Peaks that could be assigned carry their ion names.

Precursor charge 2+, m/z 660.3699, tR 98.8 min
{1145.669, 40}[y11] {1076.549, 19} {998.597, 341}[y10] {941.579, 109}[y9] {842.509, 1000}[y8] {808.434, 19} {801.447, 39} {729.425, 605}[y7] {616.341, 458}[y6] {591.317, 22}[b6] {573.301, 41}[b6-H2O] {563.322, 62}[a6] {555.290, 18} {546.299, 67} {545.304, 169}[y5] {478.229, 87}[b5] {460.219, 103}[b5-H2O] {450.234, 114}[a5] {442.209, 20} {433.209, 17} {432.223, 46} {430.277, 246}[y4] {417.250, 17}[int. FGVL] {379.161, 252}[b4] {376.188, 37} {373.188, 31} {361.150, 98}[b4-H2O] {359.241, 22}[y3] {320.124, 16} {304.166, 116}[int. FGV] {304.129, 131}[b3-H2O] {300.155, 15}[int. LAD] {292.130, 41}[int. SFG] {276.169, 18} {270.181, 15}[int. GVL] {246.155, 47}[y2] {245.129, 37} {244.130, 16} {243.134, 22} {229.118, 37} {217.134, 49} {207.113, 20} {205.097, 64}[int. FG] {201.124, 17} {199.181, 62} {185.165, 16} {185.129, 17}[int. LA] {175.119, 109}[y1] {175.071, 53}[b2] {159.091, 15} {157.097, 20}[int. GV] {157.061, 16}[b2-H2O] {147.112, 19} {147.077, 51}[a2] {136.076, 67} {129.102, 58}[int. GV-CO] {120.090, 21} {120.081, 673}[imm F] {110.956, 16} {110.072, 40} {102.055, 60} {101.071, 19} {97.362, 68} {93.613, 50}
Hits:
1. SSFGVLLADALAR (99%)
Modified residues: none
Elemental formula: C59H98N16O18
Calculated monoisotopic mass: 1318.7245 Da
Cleavages seen: 11 of 12
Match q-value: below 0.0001
Species: Paracoccus denitrificans
Order not fixed by the main ion series: none

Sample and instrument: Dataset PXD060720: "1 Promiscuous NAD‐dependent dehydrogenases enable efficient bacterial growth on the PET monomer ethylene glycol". This sample is of Paracoccus denitrificans SD1 origin. The peptides result from digestion with trypsin. Mass spectrometer: Orbitrap Exploris 480. Fragmentation method: HCD.